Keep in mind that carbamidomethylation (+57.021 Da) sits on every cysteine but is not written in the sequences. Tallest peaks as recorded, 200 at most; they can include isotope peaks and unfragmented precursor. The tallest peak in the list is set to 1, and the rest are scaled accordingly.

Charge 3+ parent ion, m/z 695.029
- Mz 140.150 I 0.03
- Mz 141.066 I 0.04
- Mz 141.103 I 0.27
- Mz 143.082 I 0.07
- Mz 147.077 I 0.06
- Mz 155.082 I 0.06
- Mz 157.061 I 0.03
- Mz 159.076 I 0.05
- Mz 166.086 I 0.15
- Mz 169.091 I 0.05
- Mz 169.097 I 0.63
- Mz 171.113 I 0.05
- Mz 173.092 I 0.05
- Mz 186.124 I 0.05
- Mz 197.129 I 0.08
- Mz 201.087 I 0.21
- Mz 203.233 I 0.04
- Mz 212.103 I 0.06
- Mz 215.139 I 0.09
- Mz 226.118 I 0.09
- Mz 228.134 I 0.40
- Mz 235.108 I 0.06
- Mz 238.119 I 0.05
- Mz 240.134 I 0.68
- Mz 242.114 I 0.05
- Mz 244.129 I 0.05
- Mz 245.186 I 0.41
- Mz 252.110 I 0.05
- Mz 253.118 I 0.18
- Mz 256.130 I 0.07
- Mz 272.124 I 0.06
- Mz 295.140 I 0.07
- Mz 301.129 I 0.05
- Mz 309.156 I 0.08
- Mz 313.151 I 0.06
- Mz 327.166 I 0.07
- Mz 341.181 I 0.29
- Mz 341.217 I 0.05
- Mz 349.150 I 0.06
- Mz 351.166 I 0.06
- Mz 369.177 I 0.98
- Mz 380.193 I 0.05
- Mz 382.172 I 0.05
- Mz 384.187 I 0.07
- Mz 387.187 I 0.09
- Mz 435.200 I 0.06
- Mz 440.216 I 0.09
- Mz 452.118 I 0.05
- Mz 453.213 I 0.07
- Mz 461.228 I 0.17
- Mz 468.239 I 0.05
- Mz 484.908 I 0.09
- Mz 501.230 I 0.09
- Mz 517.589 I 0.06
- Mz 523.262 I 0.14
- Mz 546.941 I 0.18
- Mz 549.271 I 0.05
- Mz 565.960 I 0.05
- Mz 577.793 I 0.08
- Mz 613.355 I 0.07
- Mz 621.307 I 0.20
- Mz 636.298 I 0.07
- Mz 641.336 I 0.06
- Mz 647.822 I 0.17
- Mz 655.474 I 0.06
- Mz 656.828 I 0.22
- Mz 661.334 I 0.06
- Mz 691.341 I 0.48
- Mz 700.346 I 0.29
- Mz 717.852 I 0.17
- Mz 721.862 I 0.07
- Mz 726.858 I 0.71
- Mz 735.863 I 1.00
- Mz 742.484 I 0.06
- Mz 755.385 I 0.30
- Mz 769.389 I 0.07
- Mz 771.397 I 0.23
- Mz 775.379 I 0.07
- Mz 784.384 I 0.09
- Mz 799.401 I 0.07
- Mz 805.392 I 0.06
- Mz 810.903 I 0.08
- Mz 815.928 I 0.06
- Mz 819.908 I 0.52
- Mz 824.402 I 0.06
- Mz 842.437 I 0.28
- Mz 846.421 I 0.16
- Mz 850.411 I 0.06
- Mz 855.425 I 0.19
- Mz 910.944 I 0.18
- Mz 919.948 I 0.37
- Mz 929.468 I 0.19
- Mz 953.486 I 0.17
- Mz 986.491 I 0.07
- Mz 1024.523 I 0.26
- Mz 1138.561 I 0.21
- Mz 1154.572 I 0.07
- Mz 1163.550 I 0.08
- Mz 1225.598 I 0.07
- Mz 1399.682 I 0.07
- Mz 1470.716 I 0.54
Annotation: 735.86 (b17^2+) | 369.18 (b4-NH3) | 726.86 (b17-H2O^2+) | 240.13 (int. APA) | 169.10 (int. PA) | 1470.72 (b17) | 819.91 (b19^2+) | 691.34 (b16-H2O^2+) | 245.19 (y2) | 919.95 (b21^2+) | 700.35 (b16^2+) | 842.44 (b9) | 141.10 (int. PA-CO) | 771.40 (b8) | 656.83 (b15^2+) | 201.09 (int. AE) | 621.31 (b14^2+) | 855.43 (b20^2+) | 929.47 (b10) | 910.94 (b21-H2O^2+) | 647.82 (b15-H2O^2+) | 846.42 (b20-H2O^2+) | 784.38 (b18^2+) | 501.23 (b5) | 226.12 (int. GPA) | 810.90 (b19-H2O^2+) | 577.79 (b13^2+) | 143.08 (int. AA) | 1154.57 (b13) | 986.49 (b11) | 613.36 (y6) | 1399.68 (b16) | 256.13 (int. PAS) | 327.17 (int. PASA) | 775.38 (b18-H2O^2+) | 155.08 (int. GP) | 272.12 (int. AAE) | 313.15 (int. ASGP) | 173.09 (int. AE-CO) | 242.11 (b5-H2O^2+) | 238.12 (int. PAS-H2O) | 244.13 (int. DK) | 159.08 (a2)
Peptide call: ADKADKAAASGPASASAPAAEIL [0.99]
Formula: C88H147N25O33
Theoretical neutral mass: 2082.0593 Da
Share of listed intensity explained: 66%
Bonds covered: 14 of 22
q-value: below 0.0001
Source protein: Integral membrane protein 2C (Itm2c, Q91VK4)
Residues: 15-37
Species: Mus musculus
Neutral mass: 2082.065 Da

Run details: Which protease was used? None; the peptides were measured undigested. These spectra were measured on Q Exactive.